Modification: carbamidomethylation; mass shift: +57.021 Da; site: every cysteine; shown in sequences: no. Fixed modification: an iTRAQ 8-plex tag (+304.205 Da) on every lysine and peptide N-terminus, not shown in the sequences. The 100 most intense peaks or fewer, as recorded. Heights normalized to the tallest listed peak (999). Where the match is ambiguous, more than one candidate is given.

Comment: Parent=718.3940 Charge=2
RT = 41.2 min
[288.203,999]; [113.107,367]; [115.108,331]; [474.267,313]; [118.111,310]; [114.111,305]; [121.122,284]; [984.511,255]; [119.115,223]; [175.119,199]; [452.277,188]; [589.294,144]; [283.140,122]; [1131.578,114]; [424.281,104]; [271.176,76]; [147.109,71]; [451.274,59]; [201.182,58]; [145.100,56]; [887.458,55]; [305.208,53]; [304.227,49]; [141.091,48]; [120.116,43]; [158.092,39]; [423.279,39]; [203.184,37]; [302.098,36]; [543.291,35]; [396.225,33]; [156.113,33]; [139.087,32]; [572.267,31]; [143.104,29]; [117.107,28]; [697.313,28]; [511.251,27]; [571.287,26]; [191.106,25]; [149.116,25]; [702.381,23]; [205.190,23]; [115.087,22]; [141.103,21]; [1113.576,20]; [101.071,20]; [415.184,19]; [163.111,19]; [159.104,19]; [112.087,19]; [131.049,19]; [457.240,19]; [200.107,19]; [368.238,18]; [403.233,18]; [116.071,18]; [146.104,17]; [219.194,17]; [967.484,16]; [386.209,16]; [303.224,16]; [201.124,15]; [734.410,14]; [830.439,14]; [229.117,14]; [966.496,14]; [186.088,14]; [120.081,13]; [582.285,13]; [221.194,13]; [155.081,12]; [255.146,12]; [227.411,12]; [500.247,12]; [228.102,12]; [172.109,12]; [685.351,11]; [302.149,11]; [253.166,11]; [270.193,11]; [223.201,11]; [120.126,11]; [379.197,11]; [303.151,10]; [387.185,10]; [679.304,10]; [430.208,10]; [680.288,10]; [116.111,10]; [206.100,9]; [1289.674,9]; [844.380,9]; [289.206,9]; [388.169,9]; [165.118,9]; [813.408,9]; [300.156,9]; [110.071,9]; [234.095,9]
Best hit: FPGQLN(deam)ADLR
Confidence in the match: very strong
Mods: deamidation on N6
Formula: C57[13C]7H102N17[15N]O19
Calculated mass: 1434.7774 Da
Precursor mass error: -2.7 ppm
Intensity explained: 79%
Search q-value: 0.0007
Fragment annotation: 175.119 y1 +R, 288.203 y2 +L, 403.233 y3 +D, 474.267 y4 +A, 589.294 y5 +N(deam), 702.381 y6 +L, 830.439 y7 +Q, 887.458 y8 +G, 984.511 y9 +P, 452.277 b1 +F, 734.410 b4 +PGQ, 158.092 y1-NH3, 270.193 y2-H2O, 271.176 y2-NH3, 457.240 y4-NH3, 571.287 y5-H2O, 572.267 y5-NH3, 685.351 y6-NH3, 813.408 y7-NH3, 966.496 y9-H2O, 967.484 y9-NH3, 424.281 a1, 155.081 int. PG, 186.088 int. GQ, 201.124 int. LN(deam)-CO, 229.117 int. LN(deam), 283.140 int. PGQ, 300.156 int. LN(deam)A, 302.098 int. N(deam)AD, 396.225 int. PGQL, 415.184 int. LN(deam)AD, 511.251 int. PGQLN(deam), 582.285 int. PGQLN(deam)A, 101.071 Q immonium, 112.087 R-NH3 immonium, 113.107 tag reporter, 114.111 tag reporter, 115.108 tag reporter, 116.111 tag reporter, 117.107 tag reporter, 118.111 tag reporter, 119.115 tag reporter, 120.116 tag reporter, 121.122 tag reporter, 289.206 y2 13C

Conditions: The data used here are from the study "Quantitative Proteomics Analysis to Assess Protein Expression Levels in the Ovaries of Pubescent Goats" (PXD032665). Material from Capra hircus was analysed. Sample conditions: strain: Anhui white goat; material: ovary; itraq mix: prepubertal and pubertal ovaries. The peptides result from digestion with trypsin. Measurements were performed with Q Exactive HF as the instrument.